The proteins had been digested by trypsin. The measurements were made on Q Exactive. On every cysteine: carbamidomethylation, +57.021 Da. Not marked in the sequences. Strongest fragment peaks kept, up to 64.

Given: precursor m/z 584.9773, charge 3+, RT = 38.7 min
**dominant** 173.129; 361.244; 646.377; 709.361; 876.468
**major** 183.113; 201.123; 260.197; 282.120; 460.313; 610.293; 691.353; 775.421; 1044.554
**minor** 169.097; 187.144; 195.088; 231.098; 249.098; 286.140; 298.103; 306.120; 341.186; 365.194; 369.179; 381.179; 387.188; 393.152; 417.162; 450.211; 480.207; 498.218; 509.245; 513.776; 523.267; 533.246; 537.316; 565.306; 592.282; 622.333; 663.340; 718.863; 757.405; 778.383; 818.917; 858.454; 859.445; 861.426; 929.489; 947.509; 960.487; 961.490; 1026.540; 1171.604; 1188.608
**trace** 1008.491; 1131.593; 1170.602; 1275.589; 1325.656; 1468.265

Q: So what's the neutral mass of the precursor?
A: That works out to 1751.910 Da: (m/z − 1.00728) × 3.

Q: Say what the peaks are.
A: 260.20 y2 +LK, 361.24 y3 +T, 460.31 y4 +V, 646.38 y6 +GE, 775.42 y7 +E, 876.47 y8 +T, 947.51 y9 +A, 1044.55 y10 +P, 1131.59 y11 +S, 1188.61 y12 +G, 1325.66 y13 +H, 663.34 y13²⁺, 201.12 b2 +VT, 565.31 b5 +VQH, 622.33 b6 +G, 709.36 b7 +S, 757.41 y7-H2O, 858.45 y8-H2O, 929.49 y9-H2O, 1026.54 y10-H2O, 513.78 y10-H2O²⁺, 1170.60 y12-H2O, 718.86 y14-NH3²⁺, 818.92 y16-NH3²⁺, 183.11 b2-H2O, 691.35 b7-H2O, 859.45 b9-H2O, 960.49 b10-H2O, 1275.59 b13-H2O, 173.13 a2, 537.32 a5, 169.10 int PA, 195.09 int HG, 231.10 int TE, 282.12 int HGS, 286.14 int GEV, 365.19 int VQH, 387.19 int GEVT, 417.16 int TEGE, 961.49 b10-H2O isotope

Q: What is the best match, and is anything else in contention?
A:
1. VTVQHGSPATEGEVTLK: 99%

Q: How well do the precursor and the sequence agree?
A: By calculation the m/z is 584.9757, which means an error of +2.7 ppm.

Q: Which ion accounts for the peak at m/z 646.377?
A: m/z 646.377: y6, the last 6 residues (GEVTLK), charge 1+.

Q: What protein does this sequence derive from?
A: Alpha-2-macroglobulin (LOC106580921, A0A1S3NRT6), residues 527 to 543.